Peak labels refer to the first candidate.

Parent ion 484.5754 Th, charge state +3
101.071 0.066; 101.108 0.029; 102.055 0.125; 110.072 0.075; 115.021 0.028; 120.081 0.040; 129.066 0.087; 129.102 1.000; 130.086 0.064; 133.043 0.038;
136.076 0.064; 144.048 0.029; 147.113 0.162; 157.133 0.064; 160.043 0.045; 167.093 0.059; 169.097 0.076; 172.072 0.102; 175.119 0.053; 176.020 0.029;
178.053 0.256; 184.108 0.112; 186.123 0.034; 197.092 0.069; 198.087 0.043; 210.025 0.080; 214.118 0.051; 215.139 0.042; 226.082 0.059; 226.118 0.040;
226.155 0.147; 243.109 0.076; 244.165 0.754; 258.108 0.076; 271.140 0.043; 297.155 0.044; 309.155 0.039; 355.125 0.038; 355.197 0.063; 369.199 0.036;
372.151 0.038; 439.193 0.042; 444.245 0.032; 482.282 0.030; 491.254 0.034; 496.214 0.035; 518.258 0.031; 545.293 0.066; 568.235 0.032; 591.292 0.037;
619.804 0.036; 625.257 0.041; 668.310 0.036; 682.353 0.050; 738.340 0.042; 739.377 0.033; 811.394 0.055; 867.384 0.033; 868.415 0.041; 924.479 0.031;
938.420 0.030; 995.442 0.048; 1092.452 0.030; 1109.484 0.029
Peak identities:
147.113	y1 +K
244.165	y2 +P
444.245	y4 +AE
545.293	y5 +T
739.377	y6 +H(cam)
868.415	y7 +E
491.254	y8++ +I
591.292	y10++ +AE
619.804	y11++ +G
214.118	b2 +VN
271.140	b3 +G
129.102	y1-H2O
130.086	y1-NH3
226.155	y2-H2O
355.197	y3-H2O
668.310	y12-NH3++
197.092	b2-NH3
186.123	a2
243.109	internal-NGA
258.108	internal-GAE
372.151	internal-NGAE
496.214	internal-EH(cam)TA
101.108	immonium K
102.055	immonium E
110.072	immonium H
Rank 1: VNGAEIEH(cam)TAEPK
Confidence: toss-up
Runners-up: VNGAE(cam)IEHTAEPK (long shot); VNGAEIE(cam)HTAEPK (long shot)
Positional isomers that this scan does not fully resolve.

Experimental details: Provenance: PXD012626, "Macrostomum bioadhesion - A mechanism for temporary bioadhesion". In terms of species, the sample is from Macrostomum lignano. The study identifies the proteins behind temporary adhesion in the flatworm Macrostomum lignano. Adhesive footprints from intact and tail-amputated worms, deglycosylated tail tissue, and lectin PNA pull-downs with blocked-lectin controls were analysed by LC-MS/MS after digestion with different proteases. Recorded for this sample: strain: DV1; material: adhesive footprints. Protein cleavage by trypsin. MS2 spectra: HCD, acquired on Q Exactive.